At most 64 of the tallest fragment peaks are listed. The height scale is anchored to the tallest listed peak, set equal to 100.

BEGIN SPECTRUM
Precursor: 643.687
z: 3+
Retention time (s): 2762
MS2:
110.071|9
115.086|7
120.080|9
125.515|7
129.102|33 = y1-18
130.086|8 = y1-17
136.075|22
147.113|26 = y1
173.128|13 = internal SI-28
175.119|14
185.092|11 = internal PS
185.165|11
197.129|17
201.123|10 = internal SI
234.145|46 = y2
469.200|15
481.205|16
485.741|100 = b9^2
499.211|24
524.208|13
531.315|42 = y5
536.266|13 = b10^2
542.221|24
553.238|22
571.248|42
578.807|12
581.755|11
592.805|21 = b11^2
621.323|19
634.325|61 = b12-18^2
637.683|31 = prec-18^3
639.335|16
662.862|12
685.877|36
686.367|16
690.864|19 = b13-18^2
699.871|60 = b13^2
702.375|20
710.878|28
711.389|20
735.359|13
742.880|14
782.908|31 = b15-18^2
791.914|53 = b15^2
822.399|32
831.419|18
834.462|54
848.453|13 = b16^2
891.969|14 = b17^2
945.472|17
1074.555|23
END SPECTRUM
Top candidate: RRPSSSPSDTLTIPSISK
Probability correct: 90%
Chemical formula: C81H141N25O29 | Calculated mass: 1928.0327 Da | Share of listed intensity explained: 50% | Cleavages seen: 7 of 17 | From protein: Phospholipase/carboxylesterase (TGME49_254690, S8FDB7) | Residues: 342-359 | Residues whose order the peaks leave open: R1-D9, T12-I13, P14-S15

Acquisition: The material is from Toxoplasma gondii ME49. Conditions of this sample: strain: ME49; extract: in-gel tryptic digest. Cleaved with trypsin. Mass spectrometer used: Orbitrap Eclipse.